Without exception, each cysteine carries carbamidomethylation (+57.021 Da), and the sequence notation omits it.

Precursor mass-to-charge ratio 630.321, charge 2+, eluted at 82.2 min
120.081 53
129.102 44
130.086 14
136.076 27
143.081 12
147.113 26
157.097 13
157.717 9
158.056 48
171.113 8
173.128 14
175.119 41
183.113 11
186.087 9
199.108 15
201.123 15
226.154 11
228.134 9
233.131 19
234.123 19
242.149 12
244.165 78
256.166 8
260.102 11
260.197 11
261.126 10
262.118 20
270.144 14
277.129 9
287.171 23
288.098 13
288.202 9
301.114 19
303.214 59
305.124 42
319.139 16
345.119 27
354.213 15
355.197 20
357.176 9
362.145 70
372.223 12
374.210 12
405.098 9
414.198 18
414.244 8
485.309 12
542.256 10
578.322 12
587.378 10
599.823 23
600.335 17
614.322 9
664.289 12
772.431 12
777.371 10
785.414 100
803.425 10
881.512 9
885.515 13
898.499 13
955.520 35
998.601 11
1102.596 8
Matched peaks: y7 = 785.414, y2 = 244.165, b3 = 362.145, immonium F = 120.081, b1 = 158.056, y1-H2O = 129.102, b2 = 305.124, y9 = 955.520, b3-NH3 = 345.119, y1 = 147.113, y3-NH3 = 355.197, internal GQD = 301.114, internal IGQD = 414.198, y5 = 600.335, y3-H2O = 354.213, y1-NH3 = 130.086, y8 = 898.499, b2-NH3 = 288.098, y3 = 372.223, y4 = 485.309, internal IQ = 242.149, y2-H2O = 226.154, internal QDI = 357.176, internal GQ = 186.087, a2 = 277.129, internal GIG = 228.134, internal GI = 171.113, y10 = 1102.596
Rank 1: [Carbamyl]-NFGIGQDIQPK [85%]
Mods: carbamylation on the N-terminus; Molecular formula: C55H86N16O18; Matched intensity: 58%; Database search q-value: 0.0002; Source protein: Large ribosomal subunit protein eL8 (RPL7A, P62424)

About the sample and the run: Species: Homo sapiens. Recorded for this sample: strain: LX-2; material: hepatic stellate cells (live-cell labeling); comparison: 20 µM DP-PT probe versus 20 µM DP-PT probe plus 100 µM DP. The sample was digested using trypsin. Instrument: Q Exactive; fragmentation: HCD.